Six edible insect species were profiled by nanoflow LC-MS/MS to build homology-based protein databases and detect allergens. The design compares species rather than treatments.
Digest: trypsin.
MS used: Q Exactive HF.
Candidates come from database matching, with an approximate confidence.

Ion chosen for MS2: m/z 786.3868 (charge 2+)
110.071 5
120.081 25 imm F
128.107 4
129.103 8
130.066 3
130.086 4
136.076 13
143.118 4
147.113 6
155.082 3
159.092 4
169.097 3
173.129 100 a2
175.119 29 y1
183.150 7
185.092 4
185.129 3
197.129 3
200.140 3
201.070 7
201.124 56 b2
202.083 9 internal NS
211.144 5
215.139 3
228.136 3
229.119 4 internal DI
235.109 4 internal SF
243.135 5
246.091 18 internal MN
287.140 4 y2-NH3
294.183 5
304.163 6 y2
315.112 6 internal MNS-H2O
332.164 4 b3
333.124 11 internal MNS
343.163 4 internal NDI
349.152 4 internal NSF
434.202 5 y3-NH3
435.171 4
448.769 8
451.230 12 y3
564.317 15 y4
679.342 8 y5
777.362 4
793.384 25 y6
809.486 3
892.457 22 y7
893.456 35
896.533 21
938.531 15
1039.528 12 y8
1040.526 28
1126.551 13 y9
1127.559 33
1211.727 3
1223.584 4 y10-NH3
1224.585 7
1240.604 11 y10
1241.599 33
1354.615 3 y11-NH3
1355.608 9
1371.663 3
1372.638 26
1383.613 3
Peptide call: SIMNSFVNDIFER
Probability: 99%
PTMs: none
Formula: C69H106N18O22S
Precursor mass error: +8.9 ppm
Cleavages seen: 11 of 12
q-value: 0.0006
Precursor neutral mass: 1570.759 Da
Specificity: one end was not made by the enzyme